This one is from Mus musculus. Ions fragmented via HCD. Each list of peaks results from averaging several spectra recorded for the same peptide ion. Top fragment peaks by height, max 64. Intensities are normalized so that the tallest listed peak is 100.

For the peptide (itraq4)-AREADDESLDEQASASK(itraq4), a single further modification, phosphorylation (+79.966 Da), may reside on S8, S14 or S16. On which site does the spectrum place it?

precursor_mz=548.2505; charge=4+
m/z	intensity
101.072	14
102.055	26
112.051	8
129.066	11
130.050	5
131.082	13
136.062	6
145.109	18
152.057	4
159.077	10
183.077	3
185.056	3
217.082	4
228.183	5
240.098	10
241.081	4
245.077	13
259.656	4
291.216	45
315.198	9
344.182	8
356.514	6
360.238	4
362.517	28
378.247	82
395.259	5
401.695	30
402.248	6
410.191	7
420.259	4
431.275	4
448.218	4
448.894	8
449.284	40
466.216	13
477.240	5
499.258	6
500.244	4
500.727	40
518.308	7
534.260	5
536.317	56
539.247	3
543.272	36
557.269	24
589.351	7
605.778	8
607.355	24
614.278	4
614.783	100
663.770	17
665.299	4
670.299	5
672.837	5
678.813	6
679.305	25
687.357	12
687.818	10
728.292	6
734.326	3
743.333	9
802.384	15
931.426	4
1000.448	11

The site is S8: (itraq4)-AREADDES(ph)LDEQASASK(itraq4). A fit to y4 at 536.317, y5 at 607.355 and b10++ at 663.770 is obtained with S8 and not with S14. y2 at 378.247, y3 at 449.284 and y4 at 536.317 can be explained by S8 but not by S16.

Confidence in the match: 0.99
Labelled peaks: 101.072: imm. Q; 102.055: imm. E; 131.082: int AS-CO; 145.109: tag ion; 159.077: int AS; 217.082: int DE-CO; 245.077: int DE; 259.656: y4-H2O++; 291.216: y1; 344.182: b5++; 360.238: y2-H2O; 378.247: y2; 401.695: b6++; 431.275: y3-H2O; 449.284: y3; 466.216: b7++; 500.727: b8-H3PO4++; 518.308: y4-H2O; 536.317: y4; 557.269: b9-H3PO4++; 607.355: y5; 614.783: b10-H3PO4++; 663.770: b10++; 679.305: b11-H3PO4++; 687.357: b5; 728.292: b11++; 743.333: b12-H3PO4++; 802.384: b6; 931.426: b7; 1000.448: b8-H3PO4